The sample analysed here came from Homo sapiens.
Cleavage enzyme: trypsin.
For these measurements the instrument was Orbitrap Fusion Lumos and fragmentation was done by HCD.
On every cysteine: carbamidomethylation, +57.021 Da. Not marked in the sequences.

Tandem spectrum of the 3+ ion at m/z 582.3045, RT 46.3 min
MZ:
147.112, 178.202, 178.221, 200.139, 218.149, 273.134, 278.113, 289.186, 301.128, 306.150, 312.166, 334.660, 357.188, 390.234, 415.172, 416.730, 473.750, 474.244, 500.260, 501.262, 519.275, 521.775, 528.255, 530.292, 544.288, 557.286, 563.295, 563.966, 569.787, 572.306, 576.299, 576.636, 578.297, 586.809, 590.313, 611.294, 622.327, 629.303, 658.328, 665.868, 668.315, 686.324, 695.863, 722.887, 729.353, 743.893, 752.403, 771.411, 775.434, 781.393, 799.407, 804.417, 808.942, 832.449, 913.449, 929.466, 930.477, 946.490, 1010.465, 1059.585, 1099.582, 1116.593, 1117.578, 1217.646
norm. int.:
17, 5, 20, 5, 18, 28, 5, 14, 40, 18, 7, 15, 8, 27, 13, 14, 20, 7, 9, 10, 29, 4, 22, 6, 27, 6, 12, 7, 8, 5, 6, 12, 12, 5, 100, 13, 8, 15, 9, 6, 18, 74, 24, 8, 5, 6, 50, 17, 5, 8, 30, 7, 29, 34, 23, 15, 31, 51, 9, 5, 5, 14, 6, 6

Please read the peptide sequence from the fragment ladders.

The precursor at m/z 582.3045 with charge 3+ has a neutral mass of 1743.892 Da.

y fragments, read from the C-terminus, starting with one water and one proton (19.018):
y1 147.112: +128.094 = K
y2 218.149: +71.037 = A
y3 289.186: +71.037 = A
y4 390.234: +101.048 = T
y5 519.275: +129.041 = E
y6 590.313: +71.038 = A
y ion 832.449: +242.136 = a gap that could be E + L/I, or K + N
y ion 946.490: +114.041 = N
y ion 1059.585: +113.095 = L/I
y ion 1116.593: +57.008 = G
y ion 1217.646: +101.053 = T
Whole peptide (MH+) minus the last y ion: 527.25 = an open gap

b ions, from the N-terminus, starting at a proton (1.007):
b2 301.128: +300.121 = a gap that could be H + Y, or N + W
b ion 415.172: +114.044 = possibly N, or G + G
b ion 528.255: +113.083 = L/I
b ion 629.303: +101.048 = T
b ion 686.324: +57.021 = G
b ion 799.407: +113.083 = L/I
b ion 913.449: +114.042 = N

The steps fix <300.121><114.044>LTGLN<242.136>AETAAK, where a mass stands for residues that they leave open. Read L as L or I.

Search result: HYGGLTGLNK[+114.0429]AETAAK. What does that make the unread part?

300.121 Da is HY, whose residues add up to 300.122.
114.044 Da is GG, whose residues add up to 114.043.
242.136 Da is K[+114.0429], whose residues add up to 242.138.
The whole peptide comes to 1743.890 Da, against 1743.892 measured.

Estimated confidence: almost certain, 99%
Annotation: y1 147.112, y2-H2O 200.139, y2 218.149, a2 273.134, internal-YGG 278.113, y3 289.186, b2 301.128, b6-H2O++ 306.150, b7-H2O++ 334.660, internal-NK[+114.0429] 357.188, y4 390.234, b4 415.172, y7++ 416.730, y8++ 473.750, a5 500.260, y5-H2O 501.262, y5 519.275, y9-NH3++ 521.775, b5 528.255, y9++ 530.292, b10-NH3++ 569.787, y6-H2O 572.306, precursor-H2O+++ 576.299, precursor-H2O+++ isotope 576.636, b10++ 578.297, y6 590.313, b6-H2O 611.294, b6 629.303, a7 658.328, y12++ 665.868, b7-H2O 668.315, b7 686.324, y14++ 722.887, a8 771.411, b8-H2O 781.393, b8 799.407, y15++ 804.417, y7 832.449, b9 913.449, y8-NH3 929.466, y8 946.490, y9 1059.585, y10 1116.593, y11 1217.646